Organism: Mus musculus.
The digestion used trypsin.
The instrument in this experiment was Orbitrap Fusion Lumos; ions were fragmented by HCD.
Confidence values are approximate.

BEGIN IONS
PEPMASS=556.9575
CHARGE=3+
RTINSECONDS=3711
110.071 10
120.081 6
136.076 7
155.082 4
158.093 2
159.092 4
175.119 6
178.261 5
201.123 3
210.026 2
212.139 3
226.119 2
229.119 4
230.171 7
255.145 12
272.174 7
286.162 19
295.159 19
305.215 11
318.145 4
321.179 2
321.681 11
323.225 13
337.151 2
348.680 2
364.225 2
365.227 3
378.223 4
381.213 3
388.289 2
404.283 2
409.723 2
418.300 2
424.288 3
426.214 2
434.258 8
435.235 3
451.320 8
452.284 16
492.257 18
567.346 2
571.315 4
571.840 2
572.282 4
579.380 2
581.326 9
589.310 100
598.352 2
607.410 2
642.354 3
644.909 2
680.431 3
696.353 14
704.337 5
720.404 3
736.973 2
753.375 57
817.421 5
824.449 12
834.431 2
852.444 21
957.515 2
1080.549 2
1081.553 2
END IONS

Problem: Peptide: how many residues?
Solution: Its length is 12 residues.

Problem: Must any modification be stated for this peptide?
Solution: Yes, modified as follows: a TMTpro tag on the N-terminus.

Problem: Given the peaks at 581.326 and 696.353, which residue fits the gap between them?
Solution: gap=115.027; residue=aspartate (D); residue mass=115.027

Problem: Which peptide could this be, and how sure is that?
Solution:
- [+304.2071]-FEDGVLDPGYPR [near certain]

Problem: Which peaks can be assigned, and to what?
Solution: [(120.081, "F immonium"), (136.076, "Y immonium"), (155.082, "PG internal"), (158.093, "y1-NH3"), (175.119, "y1"), (201.123, "LD-CO internal"), (229.119, "LD internal"), (255.145, "y2-NH3"), (272.174, "y2"), (295.159, "y5++"), (305.215, "whole tag"), (318.145, "PGY internal"), (424.288, "a1"), (435.235, "y3"), (452.284, "b1"), (492.257, "y4"), (572.282, "y5-NH3"), (581.326, "b2"), (589.310, "y5"), (696.353, "b3"), (704.337, "y6"), (753.375, "b4"), (817.421, "y7"), (824.449, "a5"), (834.431, "b5-H2O"), (852.444, "b5"), (1080.549, "b7"), (1081.553, "b7 M+1")]

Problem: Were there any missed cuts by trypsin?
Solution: None were missed.